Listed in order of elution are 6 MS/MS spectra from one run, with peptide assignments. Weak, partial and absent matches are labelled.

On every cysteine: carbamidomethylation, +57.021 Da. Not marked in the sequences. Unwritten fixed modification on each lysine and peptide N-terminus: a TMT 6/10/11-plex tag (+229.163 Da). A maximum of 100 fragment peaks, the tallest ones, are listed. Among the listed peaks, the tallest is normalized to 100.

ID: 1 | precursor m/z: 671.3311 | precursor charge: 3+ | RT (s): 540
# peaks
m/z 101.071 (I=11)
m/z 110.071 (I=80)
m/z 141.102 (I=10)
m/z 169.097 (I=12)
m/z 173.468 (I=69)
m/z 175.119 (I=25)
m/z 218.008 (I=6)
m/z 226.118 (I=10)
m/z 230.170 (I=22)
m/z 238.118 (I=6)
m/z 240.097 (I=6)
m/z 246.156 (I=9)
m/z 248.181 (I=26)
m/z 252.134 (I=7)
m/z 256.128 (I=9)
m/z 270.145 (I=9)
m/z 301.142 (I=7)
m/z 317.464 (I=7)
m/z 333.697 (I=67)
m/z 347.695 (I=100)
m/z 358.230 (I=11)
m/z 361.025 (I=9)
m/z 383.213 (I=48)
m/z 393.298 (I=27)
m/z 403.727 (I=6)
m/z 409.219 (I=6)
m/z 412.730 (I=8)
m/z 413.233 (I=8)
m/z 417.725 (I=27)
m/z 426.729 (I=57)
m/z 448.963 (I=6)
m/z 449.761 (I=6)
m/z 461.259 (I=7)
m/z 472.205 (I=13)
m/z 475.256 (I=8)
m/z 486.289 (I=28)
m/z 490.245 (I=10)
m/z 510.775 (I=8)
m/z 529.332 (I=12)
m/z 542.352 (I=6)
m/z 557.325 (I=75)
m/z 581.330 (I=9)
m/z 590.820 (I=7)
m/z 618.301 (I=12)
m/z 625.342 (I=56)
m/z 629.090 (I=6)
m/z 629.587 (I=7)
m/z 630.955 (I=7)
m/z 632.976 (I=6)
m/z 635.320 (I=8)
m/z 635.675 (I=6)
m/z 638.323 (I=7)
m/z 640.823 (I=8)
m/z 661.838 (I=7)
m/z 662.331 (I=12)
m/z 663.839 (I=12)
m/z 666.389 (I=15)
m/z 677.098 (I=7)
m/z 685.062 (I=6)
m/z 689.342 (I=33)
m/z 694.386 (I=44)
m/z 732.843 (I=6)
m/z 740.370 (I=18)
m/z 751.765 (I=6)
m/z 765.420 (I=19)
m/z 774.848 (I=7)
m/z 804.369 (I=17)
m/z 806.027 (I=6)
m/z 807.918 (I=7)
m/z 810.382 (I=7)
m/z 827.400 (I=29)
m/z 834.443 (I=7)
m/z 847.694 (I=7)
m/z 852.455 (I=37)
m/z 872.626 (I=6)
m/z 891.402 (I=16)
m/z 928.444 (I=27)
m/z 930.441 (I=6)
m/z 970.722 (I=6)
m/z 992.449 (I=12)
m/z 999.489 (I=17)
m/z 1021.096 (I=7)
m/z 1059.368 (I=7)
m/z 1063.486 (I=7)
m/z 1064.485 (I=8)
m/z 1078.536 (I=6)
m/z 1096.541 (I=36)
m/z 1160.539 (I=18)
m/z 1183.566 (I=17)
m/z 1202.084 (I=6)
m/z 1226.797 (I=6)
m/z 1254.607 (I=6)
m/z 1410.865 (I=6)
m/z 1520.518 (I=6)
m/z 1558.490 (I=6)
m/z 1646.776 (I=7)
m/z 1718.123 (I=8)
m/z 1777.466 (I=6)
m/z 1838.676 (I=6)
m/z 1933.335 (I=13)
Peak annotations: 101.071 [Q immonium] | 110.071 [H immonium] | 141.102 [internal-PA-CO] | 169.097 [internal-PA] | 175.119 [y_1] | 226.118 [internal-QP] | 230.170 [intact tag] | 238.118 [internal-ASP-H2O] | 246.156 [y_2] | 252.134 [internal-PAT-H2O] | 256.128 [internal-ASP] | 270.145 [internal-PAT] | 301.142 [y_5-NH3^2] | 347.695 [b_4^2] | 358.230 [b_1] | 383.213 [b_5^2] | 417.725 [b_6-H2O^2] | 426.729 [b_6^2] | 472.205 [internal-PATSN[+0.9840]] | 475.256 [b_7^2] | 486.289 [b_2] | 490.245 [y_4] | 510.775 [b_8^2] | 529.332 [a_3] | 557.325 [b_3] | 618.301 [y_5] | 625.342 [y_6-CH4SO] | 662.331 [b_11^2] | 666.389 [a_4] | 689.342 [y_6] | 694.386 [b_4] | 740.370 [y_7-CH4SO] | 765.420 [b_5] | 804.369 [y_7] | 827.400 [y_8-CH4SO] | 834.443 [b_6-H2O] | 852.455 [b_6] | 891.402 [y_8] | 928.444 [y_9-CH4SO] | 992.449 [y_9] | 999.489 [y_10-CH4SO] | 1063.486 [y_10] | 1064.485 [y_10 iso1] | 1096.541 [y_11-CH4SO] | 1160.539 [y_11] | 1183.566 [y_12-CH4SO] | 1254.607 [y_13-CH4SO]
Proposed sequence: QQAHASPATSN[+0.9840]AQPM[+15.9949]AR
Reliability: very strong
Modifications: deamidation on N11 and oxidation on M15
Precursor mass error: -1.5 ppm
Backbone bonds with an ion: 15 of 16

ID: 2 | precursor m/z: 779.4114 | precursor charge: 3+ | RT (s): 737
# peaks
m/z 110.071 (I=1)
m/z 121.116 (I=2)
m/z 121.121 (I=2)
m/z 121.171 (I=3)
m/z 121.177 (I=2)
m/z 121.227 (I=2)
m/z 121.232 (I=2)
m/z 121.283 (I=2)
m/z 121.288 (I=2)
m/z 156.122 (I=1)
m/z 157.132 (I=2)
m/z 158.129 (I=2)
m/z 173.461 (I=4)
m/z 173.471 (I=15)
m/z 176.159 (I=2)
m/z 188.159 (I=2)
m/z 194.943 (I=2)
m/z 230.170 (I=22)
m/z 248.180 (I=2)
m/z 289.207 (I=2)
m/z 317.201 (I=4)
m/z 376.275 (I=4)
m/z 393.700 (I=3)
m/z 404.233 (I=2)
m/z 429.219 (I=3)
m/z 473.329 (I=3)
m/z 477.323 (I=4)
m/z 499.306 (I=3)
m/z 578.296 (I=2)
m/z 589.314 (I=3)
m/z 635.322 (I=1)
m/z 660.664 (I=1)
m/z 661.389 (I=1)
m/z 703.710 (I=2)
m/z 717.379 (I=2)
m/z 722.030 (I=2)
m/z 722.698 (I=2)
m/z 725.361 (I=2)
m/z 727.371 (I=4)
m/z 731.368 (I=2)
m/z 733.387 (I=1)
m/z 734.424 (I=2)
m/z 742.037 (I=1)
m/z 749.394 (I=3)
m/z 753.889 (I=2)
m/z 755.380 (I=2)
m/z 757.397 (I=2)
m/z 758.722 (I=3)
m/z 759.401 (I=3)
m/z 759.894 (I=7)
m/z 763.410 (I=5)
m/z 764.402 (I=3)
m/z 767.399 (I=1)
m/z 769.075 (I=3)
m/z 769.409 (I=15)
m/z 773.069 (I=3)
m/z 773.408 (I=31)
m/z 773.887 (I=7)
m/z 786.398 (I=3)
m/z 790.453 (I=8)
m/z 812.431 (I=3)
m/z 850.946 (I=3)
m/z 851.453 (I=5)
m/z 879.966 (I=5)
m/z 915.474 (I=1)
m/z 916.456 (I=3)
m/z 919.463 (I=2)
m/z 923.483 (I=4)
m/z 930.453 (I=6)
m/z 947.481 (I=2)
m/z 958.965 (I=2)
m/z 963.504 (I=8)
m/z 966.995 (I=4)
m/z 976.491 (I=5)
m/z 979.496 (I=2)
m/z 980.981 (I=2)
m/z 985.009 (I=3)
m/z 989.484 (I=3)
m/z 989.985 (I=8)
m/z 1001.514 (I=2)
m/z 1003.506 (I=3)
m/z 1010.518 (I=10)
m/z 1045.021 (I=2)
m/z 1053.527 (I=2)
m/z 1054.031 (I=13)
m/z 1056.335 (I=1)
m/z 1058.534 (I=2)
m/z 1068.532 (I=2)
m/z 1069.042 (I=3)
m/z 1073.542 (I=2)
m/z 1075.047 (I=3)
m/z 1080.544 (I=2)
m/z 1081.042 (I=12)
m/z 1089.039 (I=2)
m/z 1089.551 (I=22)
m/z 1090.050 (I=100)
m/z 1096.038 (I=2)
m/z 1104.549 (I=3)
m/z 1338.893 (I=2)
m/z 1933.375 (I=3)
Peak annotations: none
Proposed sequence: no confident match

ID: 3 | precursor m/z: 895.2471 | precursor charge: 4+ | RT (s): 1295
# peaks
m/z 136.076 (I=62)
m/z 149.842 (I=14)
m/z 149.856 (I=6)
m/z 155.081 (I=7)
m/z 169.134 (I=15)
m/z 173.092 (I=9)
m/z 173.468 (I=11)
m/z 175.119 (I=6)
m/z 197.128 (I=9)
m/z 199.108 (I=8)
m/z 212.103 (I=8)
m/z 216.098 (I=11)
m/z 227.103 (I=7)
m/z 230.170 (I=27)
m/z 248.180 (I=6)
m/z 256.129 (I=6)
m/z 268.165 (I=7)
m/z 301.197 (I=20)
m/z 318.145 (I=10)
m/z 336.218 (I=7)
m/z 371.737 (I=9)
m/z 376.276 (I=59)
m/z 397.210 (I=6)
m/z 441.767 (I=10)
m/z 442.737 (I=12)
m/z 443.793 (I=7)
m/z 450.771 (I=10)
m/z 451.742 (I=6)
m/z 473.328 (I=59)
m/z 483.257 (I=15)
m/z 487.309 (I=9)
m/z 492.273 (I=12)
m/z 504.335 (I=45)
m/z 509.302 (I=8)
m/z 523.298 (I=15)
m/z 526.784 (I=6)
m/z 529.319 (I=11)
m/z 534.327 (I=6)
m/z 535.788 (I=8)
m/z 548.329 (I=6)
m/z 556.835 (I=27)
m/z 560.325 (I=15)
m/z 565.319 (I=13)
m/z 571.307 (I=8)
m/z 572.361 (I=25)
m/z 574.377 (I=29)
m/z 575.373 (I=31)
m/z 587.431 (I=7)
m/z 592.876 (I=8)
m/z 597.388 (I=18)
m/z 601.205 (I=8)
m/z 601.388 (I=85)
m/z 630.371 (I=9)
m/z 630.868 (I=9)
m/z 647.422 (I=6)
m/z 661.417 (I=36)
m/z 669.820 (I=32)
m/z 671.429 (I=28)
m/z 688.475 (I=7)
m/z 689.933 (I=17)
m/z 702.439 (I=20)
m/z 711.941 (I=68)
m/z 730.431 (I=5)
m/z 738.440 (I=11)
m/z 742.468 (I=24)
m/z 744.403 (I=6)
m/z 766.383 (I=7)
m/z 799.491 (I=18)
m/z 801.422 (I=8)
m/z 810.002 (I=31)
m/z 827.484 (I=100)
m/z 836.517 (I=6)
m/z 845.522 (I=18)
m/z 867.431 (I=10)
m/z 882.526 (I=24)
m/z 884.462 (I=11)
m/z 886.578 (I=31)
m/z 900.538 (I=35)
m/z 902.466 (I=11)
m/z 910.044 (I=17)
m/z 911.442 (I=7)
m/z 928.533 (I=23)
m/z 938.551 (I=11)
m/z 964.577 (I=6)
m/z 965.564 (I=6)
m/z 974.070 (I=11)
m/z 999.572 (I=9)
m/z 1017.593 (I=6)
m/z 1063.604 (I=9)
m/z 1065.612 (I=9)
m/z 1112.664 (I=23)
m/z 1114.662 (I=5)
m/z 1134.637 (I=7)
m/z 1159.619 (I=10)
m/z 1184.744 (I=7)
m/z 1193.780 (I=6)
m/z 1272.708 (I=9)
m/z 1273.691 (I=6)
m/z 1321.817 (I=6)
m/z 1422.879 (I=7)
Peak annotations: 155.081 [internal-AT-H2O] | 169.134 [internal-PV-CO] | 173.092 [internal-AT] | 197.128 [internal-PV] | 199.108 [internal-TP] | 216.098 [internal-SQ] | 227.103 [internal-PE] | 230.170 [intact tag] | 268.165 [internal-PVA] | 301.197 [y_3^2] | 376.276 [y_1] | 397.210 [internal-TPTP] | 443.793 [b_4^2] | 487.309 [y_2-NH3] | 504.335 [y_2] | 587.431 [b_1] | 597.388 [b_7^2] | 601.388 [y_3] | 661.417 [b_8^2] | 688.475 [b_2] | 711.941 [b_9^2] | 730.431 [y_4] | 810.002 [b_11^2] | 827.484 [y_5] | 836.517 [b_12-H2O^2] | 845.522 [b_12^2] | 886.578 [b_4] | 910.044 [b_13^2] | 928.533 [y_6] | 938.551 [b_14^2] | 965.564 [b_15-NH3^2] | 974.070 [b_15^2] | 999.572 [y_7] | 1017.593 [b_16^2] | 1321.817 [b_8] | 1422.879 [b_9]
Proposed sequence: KTPTPPLQTPVAEGASSQSQNATPEPQK at M+1
Reliability: strong
Modifications: only the fixed ones
Backbone bonds with an ion: 19 of 27

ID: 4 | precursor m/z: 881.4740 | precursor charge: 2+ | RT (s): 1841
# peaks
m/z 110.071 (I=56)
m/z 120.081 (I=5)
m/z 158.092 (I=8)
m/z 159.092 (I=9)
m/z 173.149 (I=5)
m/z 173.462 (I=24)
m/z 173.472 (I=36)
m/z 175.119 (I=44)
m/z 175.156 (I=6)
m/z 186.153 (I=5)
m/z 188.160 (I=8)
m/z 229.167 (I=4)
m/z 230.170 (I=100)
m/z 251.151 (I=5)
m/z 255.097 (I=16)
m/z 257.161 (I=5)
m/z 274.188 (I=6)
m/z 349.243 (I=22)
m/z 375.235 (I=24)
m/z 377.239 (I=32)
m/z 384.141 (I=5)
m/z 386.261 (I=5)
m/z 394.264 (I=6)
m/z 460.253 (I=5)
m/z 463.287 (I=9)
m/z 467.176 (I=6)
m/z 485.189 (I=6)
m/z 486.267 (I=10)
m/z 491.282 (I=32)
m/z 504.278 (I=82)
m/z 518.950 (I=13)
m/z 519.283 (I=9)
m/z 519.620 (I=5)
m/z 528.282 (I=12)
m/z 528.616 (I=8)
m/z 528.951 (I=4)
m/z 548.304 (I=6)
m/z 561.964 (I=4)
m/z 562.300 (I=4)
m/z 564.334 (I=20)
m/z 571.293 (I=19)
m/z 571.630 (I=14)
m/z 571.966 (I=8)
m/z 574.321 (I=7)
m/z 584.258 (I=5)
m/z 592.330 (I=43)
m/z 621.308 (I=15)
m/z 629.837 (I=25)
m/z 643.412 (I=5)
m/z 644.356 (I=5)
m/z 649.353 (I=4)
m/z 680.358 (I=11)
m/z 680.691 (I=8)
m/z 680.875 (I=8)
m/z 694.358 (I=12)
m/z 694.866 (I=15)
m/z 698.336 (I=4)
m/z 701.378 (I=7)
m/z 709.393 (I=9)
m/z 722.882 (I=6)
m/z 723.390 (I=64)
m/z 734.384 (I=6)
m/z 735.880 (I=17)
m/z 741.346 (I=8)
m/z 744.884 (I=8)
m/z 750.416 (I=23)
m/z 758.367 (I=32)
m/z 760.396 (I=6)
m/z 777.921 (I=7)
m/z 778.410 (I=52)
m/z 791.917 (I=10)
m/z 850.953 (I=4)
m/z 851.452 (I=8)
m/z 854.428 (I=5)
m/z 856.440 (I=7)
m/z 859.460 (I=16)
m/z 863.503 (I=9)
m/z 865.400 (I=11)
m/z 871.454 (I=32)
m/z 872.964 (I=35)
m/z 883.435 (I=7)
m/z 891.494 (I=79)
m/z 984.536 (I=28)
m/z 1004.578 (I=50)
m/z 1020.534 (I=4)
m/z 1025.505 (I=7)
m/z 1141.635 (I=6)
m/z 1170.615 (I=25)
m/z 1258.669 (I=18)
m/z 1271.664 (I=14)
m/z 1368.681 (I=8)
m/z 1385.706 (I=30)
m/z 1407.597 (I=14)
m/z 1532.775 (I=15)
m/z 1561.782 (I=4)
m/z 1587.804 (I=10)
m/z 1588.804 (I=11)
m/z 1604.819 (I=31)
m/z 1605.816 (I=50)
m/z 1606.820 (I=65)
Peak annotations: 110.071 [H immonium] | 120.081 [F immonium] | 158.092 [y_1-NH3] | 159.092 [W immonium] | 175.119 [y_1] | 230.170 [intact tag] | 257.161 [y_2-NH3] | 274.188 [y_2] | 349.243 [a_1] | 375.235 [y_3] | 377.239 [b_1] | 463.287 [a_2] | 486.267 [y_4-H2O] | 491.282 [b_2] | 504.278 [y_4] | 564.334 [a_3] | 574.321 [b_3-H2O] | 592.330 [b_3] | 750.416 [a_4] | 760.396 [b_4-H2O] | 778.410 [b_4] | 863.503 [a_5] | 891.494 [b_5] | 1004.578 [b_6] | 1141.635 [b_7] | 1368.681 [b_9-NH3] | 1385.706 [b_9]
Proposed sequence: FNTWLLHN[+0.9840]ETVR at M+2
Reliability: strong
Modifications: deamidation on N8
Backbone bonds with an ion: 11 of 11

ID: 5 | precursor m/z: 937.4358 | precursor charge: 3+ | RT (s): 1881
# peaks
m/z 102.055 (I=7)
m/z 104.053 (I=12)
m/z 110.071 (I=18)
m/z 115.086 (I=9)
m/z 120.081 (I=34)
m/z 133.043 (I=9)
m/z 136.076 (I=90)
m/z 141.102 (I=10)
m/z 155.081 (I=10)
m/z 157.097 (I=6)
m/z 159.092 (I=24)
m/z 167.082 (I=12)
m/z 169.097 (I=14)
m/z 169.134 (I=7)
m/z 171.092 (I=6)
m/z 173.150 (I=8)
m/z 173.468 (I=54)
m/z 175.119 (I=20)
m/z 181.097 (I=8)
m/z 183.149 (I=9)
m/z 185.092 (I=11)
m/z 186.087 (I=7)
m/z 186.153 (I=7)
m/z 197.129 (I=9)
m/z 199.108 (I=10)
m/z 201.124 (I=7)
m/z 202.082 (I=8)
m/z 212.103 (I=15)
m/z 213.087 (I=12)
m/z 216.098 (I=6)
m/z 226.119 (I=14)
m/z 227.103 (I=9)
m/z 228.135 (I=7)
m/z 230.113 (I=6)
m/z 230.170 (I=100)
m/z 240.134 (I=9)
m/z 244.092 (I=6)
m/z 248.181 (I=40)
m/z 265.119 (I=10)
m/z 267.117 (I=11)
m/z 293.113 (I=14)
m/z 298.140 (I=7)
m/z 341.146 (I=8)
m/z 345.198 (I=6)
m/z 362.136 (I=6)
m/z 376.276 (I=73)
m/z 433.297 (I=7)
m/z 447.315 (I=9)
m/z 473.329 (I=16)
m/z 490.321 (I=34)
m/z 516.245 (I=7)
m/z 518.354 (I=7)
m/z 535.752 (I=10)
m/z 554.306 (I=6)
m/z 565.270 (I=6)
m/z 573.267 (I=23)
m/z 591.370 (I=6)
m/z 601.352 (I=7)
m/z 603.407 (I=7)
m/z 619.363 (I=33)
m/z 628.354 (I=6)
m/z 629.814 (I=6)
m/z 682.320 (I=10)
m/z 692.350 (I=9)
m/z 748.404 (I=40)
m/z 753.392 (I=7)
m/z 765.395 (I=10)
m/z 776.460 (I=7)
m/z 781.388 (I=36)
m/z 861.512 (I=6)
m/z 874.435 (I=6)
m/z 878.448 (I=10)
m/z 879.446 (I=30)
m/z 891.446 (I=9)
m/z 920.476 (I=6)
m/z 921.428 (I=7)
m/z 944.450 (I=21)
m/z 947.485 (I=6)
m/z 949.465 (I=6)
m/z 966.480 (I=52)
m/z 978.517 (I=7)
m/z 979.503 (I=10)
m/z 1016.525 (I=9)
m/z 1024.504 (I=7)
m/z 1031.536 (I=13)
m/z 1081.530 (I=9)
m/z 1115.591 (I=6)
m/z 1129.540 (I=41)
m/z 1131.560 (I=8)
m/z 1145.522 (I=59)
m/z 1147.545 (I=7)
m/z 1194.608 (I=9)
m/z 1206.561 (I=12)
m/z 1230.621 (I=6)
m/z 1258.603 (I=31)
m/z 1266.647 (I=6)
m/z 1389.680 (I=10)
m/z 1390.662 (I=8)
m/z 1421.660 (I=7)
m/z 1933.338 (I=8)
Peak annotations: 102.055 [E immonium] | 104.053 [M immonium] | 136.076 [Y immonium] | 202.082 [internal-SGG] | 228.135 [internal-GGL] | 230.170 [intact tag] | 345.198 [b_1] | 376.276 [y_1] | 490.321 [y_2] | 565.270 [y_7^2] | 601.352 [y_3-H2O] | 619.363 [y_3] | 748.404 [y_4] | 878.448 [b_6-CH4SO] | 879.446 [y_5] | 966.480 [y_6] | 1129.540 [y_7] | 1421.660 [y_9]
Proposed sequence: N[+0.9840]M[+15.9949]TSVYSGGLMYEYSMEENK at M+2
Reliability: strong
Modifications: deamidation on N1 and oxidation on M2
Backbone bonds with an ion: 9 of 19

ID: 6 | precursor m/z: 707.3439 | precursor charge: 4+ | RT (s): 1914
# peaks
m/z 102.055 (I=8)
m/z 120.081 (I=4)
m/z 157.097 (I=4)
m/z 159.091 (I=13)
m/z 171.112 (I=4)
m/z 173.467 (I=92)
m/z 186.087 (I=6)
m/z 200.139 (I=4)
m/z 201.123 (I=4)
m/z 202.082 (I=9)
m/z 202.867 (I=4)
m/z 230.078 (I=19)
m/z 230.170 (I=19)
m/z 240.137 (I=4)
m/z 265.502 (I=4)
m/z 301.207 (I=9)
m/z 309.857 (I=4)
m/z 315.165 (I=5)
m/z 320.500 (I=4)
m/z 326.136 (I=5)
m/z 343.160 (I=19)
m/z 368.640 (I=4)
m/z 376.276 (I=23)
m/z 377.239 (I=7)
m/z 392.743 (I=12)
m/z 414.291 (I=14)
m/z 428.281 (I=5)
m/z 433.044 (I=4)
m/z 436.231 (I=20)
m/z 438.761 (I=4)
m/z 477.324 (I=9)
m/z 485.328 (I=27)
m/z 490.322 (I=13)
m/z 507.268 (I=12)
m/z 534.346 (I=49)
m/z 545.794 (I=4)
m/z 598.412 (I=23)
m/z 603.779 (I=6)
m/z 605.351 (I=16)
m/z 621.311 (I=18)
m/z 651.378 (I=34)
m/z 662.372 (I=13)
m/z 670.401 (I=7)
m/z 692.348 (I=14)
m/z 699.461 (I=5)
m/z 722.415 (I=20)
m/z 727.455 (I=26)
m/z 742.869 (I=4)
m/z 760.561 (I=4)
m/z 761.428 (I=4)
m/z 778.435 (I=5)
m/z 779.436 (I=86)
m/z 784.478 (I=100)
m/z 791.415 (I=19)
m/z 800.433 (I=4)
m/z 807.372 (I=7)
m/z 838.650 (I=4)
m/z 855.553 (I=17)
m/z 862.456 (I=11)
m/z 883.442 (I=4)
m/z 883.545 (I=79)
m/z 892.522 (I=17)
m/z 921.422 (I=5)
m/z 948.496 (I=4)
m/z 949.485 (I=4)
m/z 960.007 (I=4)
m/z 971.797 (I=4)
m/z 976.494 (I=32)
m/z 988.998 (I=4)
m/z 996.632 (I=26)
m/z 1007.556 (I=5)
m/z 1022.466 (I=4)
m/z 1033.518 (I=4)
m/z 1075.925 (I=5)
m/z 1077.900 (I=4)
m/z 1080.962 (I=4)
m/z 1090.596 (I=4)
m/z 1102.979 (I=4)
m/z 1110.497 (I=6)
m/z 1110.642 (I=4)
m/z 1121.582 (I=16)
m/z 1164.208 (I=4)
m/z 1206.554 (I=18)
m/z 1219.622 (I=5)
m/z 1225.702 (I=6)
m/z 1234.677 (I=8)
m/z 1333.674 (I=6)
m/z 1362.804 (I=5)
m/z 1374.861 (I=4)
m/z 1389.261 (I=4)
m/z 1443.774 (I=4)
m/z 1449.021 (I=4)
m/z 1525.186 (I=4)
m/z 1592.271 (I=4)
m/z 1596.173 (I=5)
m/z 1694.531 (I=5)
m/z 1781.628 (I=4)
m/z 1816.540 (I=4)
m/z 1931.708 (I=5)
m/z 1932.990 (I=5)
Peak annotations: 102.055 [E immonium] | 120.081 [F immonium] | 159.091 [W immonium] | 230.170 [intact tag] | 377.239 [b_1] | 436.231 [y_4] | 490.322 [b_2] | 507.268 [y_5] | 603.779 [y_12^2] | 605.351 [b_3] | 621.311 [y_6] | 662.372 [b_4] | 692.348 [y_7] | 791.415 [b_5] | 807.372 [y_8] | 862.456 [b_6] | 921.422 [y_9] | 948.496 [a_7] | 976.494 [b_7] | 1022.466 [y_10] | 1206.554 [y_12]
Proposed sequence: FIN[+0.9840]GEANIENWTPSTNDANAGFGR at M+1
Reliability: strong
Modifications: deamidation on N3
Backbone bonds with an ion: 15 of 23

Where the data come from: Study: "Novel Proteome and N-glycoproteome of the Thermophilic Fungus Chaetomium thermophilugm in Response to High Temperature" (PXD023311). The sample was taken from Thermochaetoides thermophila. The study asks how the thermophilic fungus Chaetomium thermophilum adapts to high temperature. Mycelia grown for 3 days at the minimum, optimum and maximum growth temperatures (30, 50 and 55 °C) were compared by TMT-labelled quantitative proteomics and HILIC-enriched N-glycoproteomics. Conditions of this sample: strain: CGMCC 3.17990; material: mycelium; medium: CCM medium; time: 3 days growth; temperature: 30, 50 and 55 °C mixed in one TMT set; fraction: 4. Digestion protease: trypsin. Acquisition details: instrument Q Exactive Plus, fragmentation HCD.